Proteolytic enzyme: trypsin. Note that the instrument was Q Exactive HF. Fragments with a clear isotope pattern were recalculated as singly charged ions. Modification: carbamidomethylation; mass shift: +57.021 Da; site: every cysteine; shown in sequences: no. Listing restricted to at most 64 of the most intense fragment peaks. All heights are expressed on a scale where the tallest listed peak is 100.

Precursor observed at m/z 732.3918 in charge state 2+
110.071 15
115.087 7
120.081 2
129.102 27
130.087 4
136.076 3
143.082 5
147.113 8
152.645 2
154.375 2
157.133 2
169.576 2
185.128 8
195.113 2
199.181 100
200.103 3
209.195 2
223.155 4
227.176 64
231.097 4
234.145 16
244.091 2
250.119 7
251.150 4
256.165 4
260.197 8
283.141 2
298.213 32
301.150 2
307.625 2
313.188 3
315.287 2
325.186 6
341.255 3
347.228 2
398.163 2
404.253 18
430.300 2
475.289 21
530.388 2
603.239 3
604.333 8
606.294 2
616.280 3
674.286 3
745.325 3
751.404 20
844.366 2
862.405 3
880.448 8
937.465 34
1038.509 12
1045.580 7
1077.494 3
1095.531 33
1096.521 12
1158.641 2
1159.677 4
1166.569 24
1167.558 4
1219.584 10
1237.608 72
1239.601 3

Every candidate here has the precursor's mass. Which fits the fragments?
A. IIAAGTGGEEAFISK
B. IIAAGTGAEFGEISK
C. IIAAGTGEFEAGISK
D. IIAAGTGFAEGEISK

C - IIAAGTGEFEAGISK.

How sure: 99%
Fragment matches:
mz,ion
115.087,int(AA-CO)
120.081,imm(F)
129.102,y1-H2O
130.087,y1-NH3
143.082,int(AA)
147.113,y1
157.133,int(IA-CO)
185.128,int(IA)
199.181,a2
200.103,int(AAG)
227.176,b2
234.145,y2
256.165,int(IAA)
298.213,b3
301.150,int(AAGT)
313.188,int(IAAG)
347.228,y3
404.253,y4
475.289,y5
604.333,y6
751.404,y7
880.448,y8
937.465,y9
1038.509,y10
1095.531,y11
1166.569,y12
1219.584,y13-H2O
1237.608,y13